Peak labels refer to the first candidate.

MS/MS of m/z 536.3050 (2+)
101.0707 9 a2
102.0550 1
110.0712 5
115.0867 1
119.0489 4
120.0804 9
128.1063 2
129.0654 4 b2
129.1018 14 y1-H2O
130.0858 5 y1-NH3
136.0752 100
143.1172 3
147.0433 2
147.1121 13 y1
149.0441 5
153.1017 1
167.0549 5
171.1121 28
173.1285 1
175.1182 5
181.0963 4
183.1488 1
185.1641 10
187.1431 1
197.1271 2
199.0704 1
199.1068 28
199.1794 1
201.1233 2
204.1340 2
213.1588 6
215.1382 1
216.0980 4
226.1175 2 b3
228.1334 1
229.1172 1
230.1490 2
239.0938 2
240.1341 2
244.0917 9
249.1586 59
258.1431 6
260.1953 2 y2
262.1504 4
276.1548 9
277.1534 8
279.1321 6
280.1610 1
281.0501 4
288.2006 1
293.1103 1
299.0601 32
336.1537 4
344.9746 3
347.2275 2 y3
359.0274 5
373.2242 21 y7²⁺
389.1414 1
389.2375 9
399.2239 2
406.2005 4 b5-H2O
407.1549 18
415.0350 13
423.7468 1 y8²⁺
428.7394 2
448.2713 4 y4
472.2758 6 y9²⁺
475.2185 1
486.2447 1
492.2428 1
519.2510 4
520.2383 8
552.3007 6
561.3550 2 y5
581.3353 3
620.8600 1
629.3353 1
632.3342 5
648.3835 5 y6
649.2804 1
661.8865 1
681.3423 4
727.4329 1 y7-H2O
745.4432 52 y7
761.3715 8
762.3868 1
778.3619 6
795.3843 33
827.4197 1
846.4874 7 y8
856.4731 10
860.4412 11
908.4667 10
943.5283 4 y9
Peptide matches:
1) GAPTPSLTSIK, probability 99%
Chemical formula: C47H82N12O16 | Calculated monoisotopic mass: 1070.5972 Da | Precursor mass error: -1.6 ppm | Matched intensity: 22% | Cleavages seen: 9 of 10 | Source protein: Regulator of chromosome condensation domain-containing protein (DDB_G0269934, Q55CR5) | Position in protein: 1560-1570

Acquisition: The study's record names Dictyostelium discoideum and Salmonella enterica subsp. enterica serovar Typhimurium str. 14028S. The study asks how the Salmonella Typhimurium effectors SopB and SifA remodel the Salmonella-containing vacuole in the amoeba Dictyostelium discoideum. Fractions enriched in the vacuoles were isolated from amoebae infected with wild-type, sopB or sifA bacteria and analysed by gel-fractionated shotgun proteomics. Sample conditions: fraction: gel slice 2. Proteins were digested with trypsin. Fragment spectra were generated by HCD and measured on Q Exactive.